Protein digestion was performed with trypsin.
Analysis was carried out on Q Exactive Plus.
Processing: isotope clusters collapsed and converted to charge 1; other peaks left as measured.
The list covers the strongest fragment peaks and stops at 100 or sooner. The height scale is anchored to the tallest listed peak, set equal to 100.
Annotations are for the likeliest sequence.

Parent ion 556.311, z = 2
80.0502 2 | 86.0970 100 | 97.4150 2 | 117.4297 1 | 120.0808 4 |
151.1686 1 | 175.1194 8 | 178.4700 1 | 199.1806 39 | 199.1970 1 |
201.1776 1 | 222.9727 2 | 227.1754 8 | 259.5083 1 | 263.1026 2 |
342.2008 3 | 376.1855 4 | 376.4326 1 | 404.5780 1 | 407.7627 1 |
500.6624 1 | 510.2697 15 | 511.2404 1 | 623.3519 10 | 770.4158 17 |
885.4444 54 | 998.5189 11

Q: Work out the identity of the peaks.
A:
- 175.12: y1
- 510.27: y4
- 623.35: y5
- 770.42: y6
- 885.44: y7
- 998.52: y8
- 227.18: b2
- 342.20: b3
- 199.18: a2
- 263.10: int(DF)
- 376.19: int(LDF)
- 86.10: Imm-L/I
- 120.08: Imm-F

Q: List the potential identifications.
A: ILDFLSTFR
Match probability: 99%

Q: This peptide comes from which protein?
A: ArsR family transcriptional regulator (NVIE_003080, A0A060HMS8), residues 28 to 36.

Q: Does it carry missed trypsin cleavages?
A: None were missed.